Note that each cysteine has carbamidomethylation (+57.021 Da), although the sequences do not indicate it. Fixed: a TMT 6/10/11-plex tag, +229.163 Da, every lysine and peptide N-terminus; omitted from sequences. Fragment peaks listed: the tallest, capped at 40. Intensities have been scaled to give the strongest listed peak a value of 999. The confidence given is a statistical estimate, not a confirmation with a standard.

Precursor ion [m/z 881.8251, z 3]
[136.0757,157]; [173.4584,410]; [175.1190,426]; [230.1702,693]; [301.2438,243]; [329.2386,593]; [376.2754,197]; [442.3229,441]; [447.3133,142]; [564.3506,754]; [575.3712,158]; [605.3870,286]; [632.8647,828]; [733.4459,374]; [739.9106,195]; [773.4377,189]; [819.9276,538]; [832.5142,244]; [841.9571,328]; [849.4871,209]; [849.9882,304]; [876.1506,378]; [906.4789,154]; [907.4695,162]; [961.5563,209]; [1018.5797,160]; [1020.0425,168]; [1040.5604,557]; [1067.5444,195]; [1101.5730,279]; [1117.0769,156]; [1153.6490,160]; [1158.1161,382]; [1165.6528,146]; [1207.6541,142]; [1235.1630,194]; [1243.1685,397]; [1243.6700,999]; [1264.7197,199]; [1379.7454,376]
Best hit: VLYQVEGFVDKNNDLLYR
Assignment confidence: firm, 99%
Theoretical neutral mass: 2642.4474 Da
Mass error: +2.3 ppm
Intensity explained: 68%
Cleavages seen: 14 of 17
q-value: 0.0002
Precursor neutral mass: 2642.453 Da
Residues the ladder does not order: N12-D14
Peaks accounted for:
  175.12 y1
  564.35 y4
  907.47 y7
  632.86 y8^2
  739.91 y10^2
  841.96 y12^2
  906.48 y13^2
  1020.04 y15^2
  1101.57 y16^2
  1158.12 y17^2
  329.24 b1
  442.32 b2
  605.39 b3
  733.45 b4
  832.51 b5
  961.56 b6
  1018.58 b7
  1165.65 b8
  1264.72 b9
  1379.75 b10
  1040.56 b14^2
  1153.65 b16^2
  301.24 a1
  876.15 p-NH3^3
  136.08 Imm-Y
  230.17 intact tag

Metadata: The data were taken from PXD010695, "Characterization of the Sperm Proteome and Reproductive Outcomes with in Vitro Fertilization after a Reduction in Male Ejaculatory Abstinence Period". This one is from Homo sapiens. Sample details: material: sperm from semen; clinical group: normal. Digestion was done with trypsin. Setup: Orbitrap Fusion, HCD.